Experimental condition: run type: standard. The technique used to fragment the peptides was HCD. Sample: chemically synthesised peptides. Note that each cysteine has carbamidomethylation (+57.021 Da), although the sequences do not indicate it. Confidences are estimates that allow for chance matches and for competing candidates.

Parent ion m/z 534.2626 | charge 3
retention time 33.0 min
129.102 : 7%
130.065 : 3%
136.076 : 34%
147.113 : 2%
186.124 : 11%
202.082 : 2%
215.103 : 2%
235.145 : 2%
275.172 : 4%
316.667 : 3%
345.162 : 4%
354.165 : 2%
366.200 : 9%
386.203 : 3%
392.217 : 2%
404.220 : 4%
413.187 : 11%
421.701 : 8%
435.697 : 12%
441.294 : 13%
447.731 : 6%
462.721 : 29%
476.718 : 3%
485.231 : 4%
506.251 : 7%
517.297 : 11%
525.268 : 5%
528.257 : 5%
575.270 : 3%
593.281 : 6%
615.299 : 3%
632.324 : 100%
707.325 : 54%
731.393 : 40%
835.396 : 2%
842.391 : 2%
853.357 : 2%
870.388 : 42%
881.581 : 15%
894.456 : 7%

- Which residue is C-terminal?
  Lysine, i.e. K.

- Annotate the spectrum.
  y1 at 147.113; y2 at 275.172; y4 at 517.297; y5 at 632.324; y5 2+ at 316.667; y6 at 731.393; y6 2+ at 366.200; y7 at 894.456; y7 2+ at 447.731; b3 at 506.251; b4 at 593.281; b5 at 707.325; b5 2+ at 354.165; b6 at 870.388; b6 2+ at 435.697; b7 2+ at 485.231; y1-H2O at 129.102; y3-H2O at 386.203; y5-NH3 at 615.299; b4-H2O at 575.270; b5-H2O 2+ at 345.162; b6-NH3 at 853.357; b7-NH3 2+ at 476.718; a6 at 842.391; precursor-H2O 3+ at 528.257; int. SN at 202.082; int. VD at 215.103; imm. Y at 136.076

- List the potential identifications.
  RYWSNYVDLEQK [99%]

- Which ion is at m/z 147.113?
  m/z 147.113 = y1; the last residue (K), charge 1+.